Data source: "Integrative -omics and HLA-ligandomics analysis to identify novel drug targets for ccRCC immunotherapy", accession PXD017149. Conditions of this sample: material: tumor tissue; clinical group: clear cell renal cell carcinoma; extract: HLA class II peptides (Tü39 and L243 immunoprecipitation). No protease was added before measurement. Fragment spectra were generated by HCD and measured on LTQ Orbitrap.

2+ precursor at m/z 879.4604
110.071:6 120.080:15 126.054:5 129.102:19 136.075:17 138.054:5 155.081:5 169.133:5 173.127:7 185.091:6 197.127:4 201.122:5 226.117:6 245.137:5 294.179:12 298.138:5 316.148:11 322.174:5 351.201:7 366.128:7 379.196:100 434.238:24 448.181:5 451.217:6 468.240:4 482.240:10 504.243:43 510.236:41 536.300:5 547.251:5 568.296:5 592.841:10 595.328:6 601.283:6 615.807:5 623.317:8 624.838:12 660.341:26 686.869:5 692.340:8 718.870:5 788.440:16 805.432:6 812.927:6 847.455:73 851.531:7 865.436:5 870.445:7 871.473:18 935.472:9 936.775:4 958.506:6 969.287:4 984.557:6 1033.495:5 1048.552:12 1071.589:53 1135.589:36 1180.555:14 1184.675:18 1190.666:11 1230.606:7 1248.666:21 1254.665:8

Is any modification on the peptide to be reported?
Yes. To report: cyclisation to pyroglutamate on the N-terminus and oxidation on M9.

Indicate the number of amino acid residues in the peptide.
16 amino acid residues.

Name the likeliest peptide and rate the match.
[Gln->pyro-Glu]-QPLGMISLM[Oxidation]KRPPGFS 0.99

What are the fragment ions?
120.080 [immonium F], 155.081 [internal PG], 294.179 [a3], 322.174 [b3], 351.201 [a4], 379.196 [b4], 468.240 [y8++], 482.240 [a5], 504.243 [y5], 510.236 [b5], 536.300 [y10-CH4SO++], 568.296 [y10++], 592.841 [y11-CH4SO++], 595.328 [a6], 623.317 [b6], 624.838 [y11++], 660.341 [y6], 686.869 [y13-CH4SO++], 692.340 [b7-H2O], 718.870 [y13++], 788.440 [y7], 847.455 [prec-CH4SO++], 870.445 [prec-H2O++], 871.473 [y8-CH4SO], 935.472 [y8], 984.557 [y9-CH4SO], 1048.552 [y9], 1071.589 [y10-CH4SO], 1135.589 [y10], 1184.675 [y11-CH4SO], 1190.666 [b11-CH4SO], 1248.666 [y11], 1254.665 [b11]
Likely co-fragmented peptide: ISDYVFNTASLVYHE (2+, m/z 879.42): 201.122 [b2], 316.148 [b3], 448.181 [y3], 547.251 [y4], 1033.495 [y9], 1180.555 [y10]